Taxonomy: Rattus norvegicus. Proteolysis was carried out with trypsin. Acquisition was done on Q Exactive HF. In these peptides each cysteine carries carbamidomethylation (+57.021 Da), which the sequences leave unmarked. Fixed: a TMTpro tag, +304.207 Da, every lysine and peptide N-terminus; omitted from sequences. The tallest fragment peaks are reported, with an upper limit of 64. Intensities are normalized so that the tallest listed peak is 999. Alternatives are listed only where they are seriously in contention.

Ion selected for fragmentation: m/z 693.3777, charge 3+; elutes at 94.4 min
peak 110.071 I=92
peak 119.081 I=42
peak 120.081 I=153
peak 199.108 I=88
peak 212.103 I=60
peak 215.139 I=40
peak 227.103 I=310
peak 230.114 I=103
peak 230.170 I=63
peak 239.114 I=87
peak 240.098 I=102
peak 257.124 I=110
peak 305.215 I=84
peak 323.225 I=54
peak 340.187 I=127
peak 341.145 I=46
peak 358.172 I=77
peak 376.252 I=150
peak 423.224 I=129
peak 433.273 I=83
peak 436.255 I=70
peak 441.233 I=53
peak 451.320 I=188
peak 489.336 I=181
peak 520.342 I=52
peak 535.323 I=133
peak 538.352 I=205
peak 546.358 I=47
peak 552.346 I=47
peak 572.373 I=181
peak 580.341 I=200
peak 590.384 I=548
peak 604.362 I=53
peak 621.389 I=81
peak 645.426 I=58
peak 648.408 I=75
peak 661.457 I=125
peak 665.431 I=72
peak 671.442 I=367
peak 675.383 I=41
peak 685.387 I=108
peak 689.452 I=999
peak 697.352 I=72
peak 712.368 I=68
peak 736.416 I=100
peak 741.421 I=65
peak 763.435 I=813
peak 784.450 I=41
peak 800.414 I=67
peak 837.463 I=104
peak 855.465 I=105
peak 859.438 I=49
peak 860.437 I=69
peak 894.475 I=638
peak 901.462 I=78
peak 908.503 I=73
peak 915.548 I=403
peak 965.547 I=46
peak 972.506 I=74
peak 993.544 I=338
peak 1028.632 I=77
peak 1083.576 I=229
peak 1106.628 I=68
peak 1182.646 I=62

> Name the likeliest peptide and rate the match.
MVIDMVLATDM(+15.99)SK, probability 0.99

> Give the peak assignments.
m/z 763.435: b4
m/z 894.475: b5
m/z 993.544: b6
m/z 538.352: y2
m/z 451.320: y1
m/z 535.323: b2
m/z 685.387: y3
m/z 837.463: y5-64
m/z 736.416: y4-64
m/z 305.215: tag ion
m/z 621.389: y3-64
m/z 901.462: y5
m/z 648.408: b3
m/z 972.506: y6
m/z 908.503: y6-64
m/z 436.255: b1
m/z 1106.628: b7
m/z 800.414: y4
m/z 520.342: y2-18
m/z 965.547: a6

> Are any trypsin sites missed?
Zero missed sites.

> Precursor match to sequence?
theoretical_mz=693.3779; error=-0.3 ppm.

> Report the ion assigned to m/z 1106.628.
m/z 1106.628 represents b7, namely the first 7 residues (MVIDMVL), charge 1+.

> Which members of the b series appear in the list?
b1, b2, b3, b4, b5, b6 and b7.